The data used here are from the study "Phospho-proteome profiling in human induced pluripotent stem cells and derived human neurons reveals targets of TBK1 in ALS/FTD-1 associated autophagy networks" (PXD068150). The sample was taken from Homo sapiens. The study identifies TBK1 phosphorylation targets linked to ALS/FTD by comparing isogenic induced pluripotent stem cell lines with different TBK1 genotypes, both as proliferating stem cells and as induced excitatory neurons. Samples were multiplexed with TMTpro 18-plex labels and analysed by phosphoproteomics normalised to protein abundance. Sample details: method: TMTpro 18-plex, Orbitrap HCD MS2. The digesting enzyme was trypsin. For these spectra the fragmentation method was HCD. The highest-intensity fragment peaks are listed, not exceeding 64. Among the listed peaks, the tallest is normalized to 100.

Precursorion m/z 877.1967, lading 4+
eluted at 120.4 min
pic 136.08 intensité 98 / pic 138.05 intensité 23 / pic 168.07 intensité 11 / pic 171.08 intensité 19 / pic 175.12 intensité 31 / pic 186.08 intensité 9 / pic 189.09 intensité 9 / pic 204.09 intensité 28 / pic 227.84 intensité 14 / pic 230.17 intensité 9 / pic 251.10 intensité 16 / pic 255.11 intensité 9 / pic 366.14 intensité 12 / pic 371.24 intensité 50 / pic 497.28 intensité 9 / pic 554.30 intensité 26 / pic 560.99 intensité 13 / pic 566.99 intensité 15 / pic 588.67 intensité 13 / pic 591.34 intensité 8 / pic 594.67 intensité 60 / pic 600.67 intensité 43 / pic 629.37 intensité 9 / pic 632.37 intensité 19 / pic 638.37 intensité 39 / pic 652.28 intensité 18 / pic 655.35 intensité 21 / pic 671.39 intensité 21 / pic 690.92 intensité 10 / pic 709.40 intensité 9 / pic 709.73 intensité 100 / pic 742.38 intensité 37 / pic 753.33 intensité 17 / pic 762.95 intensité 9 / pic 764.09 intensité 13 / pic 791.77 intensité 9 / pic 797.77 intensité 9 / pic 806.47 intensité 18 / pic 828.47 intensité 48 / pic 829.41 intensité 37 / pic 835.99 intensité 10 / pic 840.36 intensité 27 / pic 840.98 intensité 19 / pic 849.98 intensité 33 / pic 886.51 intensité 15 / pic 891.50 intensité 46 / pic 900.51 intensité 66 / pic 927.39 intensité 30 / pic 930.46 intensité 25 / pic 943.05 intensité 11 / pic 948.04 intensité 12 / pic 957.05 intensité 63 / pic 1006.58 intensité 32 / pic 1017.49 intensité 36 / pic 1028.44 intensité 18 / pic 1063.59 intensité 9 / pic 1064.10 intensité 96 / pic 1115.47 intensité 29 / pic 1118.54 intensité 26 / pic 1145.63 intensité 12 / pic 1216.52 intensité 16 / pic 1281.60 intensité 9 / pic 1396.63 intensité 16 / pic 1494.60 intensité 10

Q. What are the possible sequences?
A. (+304.21)-RK(+304.21)VTGTEGSSSTLVDYTSTSSTGGS(+79.97)PVR
Confidence: confident, 99%
Next best: nothing close

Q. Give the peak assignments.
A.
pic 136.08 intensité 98 imm(Y) / pic 138.05 intensité 23 ? / pic 168.07 intensité 11 ? / pic 171.08 intensité 19 ST-18 internal / pic 175.12 intensité 31 y1 / pic 186.08 intensité 9 ? / pic 189.09 intensité 9 ST internal / pic 204.09 intensité 28 ? / pic 227.84 intensité 14 ? / pic 230.17 intensité 9 ? / pic 251.10 intensité 16 ? / pic 255.11 intensité 9 ? / pic 366.14 intensité 12 ? / pic 371.24 intensité 50 y3 / pic 497.28 intensité 9 y5-98 / pic 554.30 intensité 26 y6-98 / pic 560.99 intensité 13 ? / pic 566.99 intensité 15 b11^3 / pic 588.67 intensité 13 ? / pic 591.34 intensité 8 ? / pic 594.67 intensité 60 ? / pic 600.67 intensité 43 b12^3 / pic 629.37 intensité 9 ? / pic 632.37 intensité 19 ? / pic 638.37 intensité 39 b13^3 / pic 652.28 intensité 18 y6 / pic 655.35 intensité 21 y7-98 / pic 671.39 intensité 21 b14^3 / pic 690.92 intensité 10 b7^2 / pic 709.40 intensité 9 ? / pic 709.73 intensité 100 b15^3 / pic 742.38 intensité 37 y8-98 / pic 753.33 intensité 17 y7 / pic 762.95 intensité 9 b9^2 / pic 764.09 intensité 13 b16^3 / pic 791.77 intensité 9 ? / pic 797.77 intensité 9 b17^3 / pic 806.47 intensité 18 b10^2 / pic 828.47 intensité 48 ? / pic 829.41 intensité 37 y9-98 / pic 835.99 intensité 10 ? / pic 840.36 intensité 27 y8 / pic 840.98 intensité 19 b11-18^2 / pic 849.98 intensité 33 b11^2 / pic 886.51 intensité 15 ? / pic 891.50 intensité 46 b12-18^2 / pic 900.51 intensité 66 b12^2 / pic 927.39 intensité 30 y9 / pic 930.46 intensité 25 y10-98 / pic 943.05 intensité 11 ? / pic 948.04 intensité 12 b13-18^2 / pic 957.05 intensité 63 b13^2 / pic 1006.58 intensité 32 b14^2 / pic 1017.49 intensité 36 y11-98 / pic 1028.44 intensité 18 y10 / pic 1063.59 intensité 9 ? / pic 1064.10 intensité 96 b15^2 / pic 1115.47 intensité 29 y11 / pic 1118.54 intensité 26 y12-98 / pic 1145.63 intensité 12 b16^2 / pic 1216.52 intensité 16 y12 / pic 1281.60 intensité 9 y13-98 / pic 1396.63 intensité 16 y14-98 / pic 1494.60 intensité 10 y14

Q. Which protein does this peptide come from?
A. E3 ubiquitin-protein ligase RBBP6 (RBBP6, Q7Z6E9), residues 1253 to 1280.

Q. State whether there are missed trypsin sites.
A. Yes: after R1 and K2 (2 in all).

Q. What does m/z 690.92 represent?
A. m/z 690.92 is identified as b7^2, representing the first 7 residues (RKVTGTE), charge 2+.